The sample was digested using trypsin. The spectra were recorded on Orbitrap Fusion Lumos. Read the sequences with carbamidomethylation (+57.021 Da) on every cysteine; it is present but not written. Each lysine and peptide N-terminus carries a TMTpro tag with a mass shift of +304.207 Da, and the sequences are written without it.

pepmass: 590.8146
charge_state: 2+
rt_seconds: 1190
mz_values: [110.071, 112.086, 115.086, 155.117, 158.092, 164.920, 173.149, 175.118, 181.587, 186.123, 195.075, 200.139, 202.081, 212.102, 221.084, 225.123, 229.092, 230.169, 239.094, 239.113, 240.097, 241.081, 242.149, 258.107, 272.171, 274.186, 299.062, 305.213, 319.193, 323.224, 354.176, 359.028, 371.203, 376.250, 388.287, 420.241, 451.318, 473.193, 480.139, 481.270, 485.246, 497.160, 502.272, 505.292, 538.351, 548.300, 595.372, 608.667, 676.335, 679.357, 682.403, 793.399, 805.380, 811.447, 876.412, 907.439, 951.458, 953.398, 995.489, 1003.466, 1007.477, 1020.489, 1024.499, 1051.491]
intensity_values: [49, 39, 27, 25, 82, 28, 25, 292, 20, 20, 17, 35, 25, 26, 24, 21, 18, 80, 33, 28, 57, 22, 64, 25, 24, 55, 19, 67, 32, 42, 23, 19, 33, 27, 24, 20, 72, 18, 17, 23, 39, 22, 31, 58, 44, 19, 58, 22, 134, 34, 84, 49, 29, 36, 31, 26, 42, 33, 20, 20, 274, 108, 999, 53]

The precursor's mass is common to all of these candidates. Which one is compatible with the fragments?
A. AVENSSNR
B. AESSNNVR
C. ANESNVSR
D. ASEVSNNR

AESSNNVR, labeled B.

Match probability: 99%
Fragment assignments:
175.118  y1
274.186  y2
502.272  y4
676.335  y6
805.380  y7
376.250  b1
505.292  b2
679.357  b4
793.399  b5
907.439  b6
158.092  y1-NH3
371.203  y3-NH3
485.246  y4-NH3
112.086  immonium R-NH3
305.213  tag ion